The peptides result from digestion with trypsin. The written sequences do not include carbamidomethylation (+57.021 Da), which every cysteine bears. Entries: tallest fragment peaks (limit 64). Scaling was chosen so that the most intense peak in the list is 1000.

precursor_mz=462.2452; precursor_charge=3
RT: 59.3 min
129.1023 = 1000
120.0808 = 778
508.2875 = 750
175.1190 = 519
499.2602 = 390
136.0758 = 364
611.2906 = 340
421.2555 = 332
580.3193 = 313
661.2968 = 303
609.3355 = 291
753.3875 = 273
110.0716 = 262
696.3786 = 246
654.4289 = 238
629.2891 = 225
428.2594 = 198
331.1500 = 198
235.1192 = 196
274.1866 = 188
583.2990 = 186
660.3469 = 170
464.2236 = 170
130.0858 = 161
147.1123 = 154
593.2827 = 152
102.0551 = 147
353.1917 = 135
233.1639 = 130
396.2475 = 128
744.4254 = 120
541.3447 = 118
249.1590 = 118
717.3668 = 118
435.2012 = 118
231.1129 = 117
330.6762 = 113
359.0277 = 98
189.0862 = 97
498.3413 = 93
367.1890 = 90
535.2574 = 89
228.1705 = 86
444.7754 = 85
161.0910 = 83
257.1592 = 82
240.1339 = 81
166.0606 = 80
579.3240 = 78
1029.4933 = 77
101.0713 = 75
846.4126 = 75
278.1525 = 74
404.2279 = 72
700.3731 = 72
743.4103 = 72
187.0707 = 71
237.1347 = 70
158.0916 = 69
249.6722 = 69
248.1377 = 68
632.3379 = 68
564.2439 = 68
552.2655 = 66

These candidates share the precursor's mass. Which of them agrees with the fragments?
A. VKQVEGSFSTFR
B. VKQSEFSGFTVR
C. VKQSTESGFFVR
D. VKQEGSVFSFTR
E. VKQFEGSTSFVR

Choice E (VKQFEGSTSFVR).

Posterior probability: 98%
Annotated peaks: 101.0713 is immonium Q, 102.0551 is immonium E, 120.0808 is immonium F, 158.0916 is y1-NH3, 175.1190 is y1, 228.1705 is b2, 257.1592 is y2-NH3, 274.1866 is y2, 404.2279 is y3-NH3, 421.2555 is y3, 508.2875 is y4, 609.3355 is y5, 632.3379 is b5, 753.3875 is y7, 1029.4933 is y9
Likely also present: INRDPHLLPGVR (3+), giving 428.2594 is y4, 499.2602 is b4, 541.3447 is y5, 654.4289 is y6